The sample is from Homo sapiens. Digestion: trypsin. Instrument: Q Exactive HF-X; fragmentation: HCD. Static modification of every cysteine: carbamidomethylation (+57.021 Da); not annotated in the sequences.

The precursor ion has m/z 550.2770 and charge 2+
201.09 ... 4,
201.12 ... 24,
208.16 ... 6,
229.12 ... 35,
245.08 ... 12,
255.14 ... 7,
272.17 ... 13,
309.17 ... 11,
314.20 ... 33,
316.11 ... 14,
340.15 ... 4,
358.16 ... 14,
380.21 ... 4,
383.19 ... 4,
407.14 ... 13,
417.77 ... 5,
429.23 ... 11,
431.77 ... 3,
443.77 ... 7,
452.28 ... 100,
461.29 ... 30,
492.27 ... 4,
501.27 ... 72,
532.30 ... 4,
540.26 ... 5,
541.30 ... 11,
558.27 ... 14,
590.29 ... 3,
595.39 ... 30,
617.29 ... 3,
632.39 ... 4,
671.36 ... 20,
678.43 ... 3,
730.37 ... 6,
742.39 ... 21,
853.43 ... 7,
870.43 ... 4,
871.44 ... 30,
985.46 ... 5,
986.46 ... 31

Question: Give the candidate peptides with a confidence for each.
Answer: LDEALEDYK(+4) (99%)

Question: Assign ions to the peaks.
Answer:
  201.12 a2
  229.12 b2
  314.20 y2
  316.11 DEA internal
  340.15 b3-18
  358.16 b3
  429.23 y3
  540.26 y4-18
  558.27 y4
  671.36 y5
  742.39 y6
  853.43 y7-18
  871.44 y7
  986.46 y8